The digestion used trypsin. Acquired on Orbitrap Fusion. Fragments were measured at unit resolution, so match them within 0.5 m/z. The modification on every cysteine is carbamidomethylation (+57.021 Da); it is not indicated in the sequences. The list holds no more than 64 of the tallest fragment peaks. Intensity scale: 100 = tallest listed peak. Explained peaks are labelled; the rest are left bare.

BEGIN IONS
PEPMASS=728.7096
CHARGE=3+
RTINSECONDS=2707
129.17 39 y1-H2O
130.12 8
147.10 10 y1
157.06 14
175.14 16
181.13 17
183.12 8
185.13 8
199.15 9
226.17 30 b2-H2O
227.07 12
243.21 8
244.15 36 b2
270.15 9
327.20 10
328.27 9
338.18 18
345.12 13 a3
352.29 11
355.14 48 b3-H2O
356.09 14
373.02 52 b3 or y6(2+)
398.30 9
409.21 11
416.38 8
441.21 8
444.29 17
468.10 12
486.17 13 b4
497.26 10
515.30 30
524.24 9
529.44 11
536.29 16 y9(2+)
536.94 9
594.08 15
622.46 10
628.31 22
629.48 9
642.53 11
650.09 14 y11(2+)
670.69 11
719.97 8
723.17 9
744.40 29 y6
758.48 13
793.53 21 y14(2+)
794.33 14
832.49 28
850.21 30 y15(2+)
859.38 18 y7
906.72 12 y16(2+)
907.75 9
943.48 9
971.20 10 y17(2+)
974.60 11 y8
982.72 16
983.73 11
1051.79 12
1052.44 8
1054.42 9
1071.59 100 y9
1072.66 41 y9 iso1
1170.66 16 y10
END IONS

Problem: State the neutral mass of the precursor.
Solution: Neutral mass: 2183.107 Da; formula: (m/z − 1.00728) × 3.

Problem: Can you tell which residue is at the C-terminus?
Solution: K = lysine.

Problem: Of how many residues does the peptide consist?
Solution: Its length is 19 residues.

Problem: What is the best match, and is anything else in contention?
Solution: ENEILATDKVPDDIREQAK [almost certain]

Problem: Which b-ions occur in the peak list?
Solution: b2 and b4.

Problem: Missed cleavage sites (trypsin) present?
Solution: 2 in total, after K9 and R15.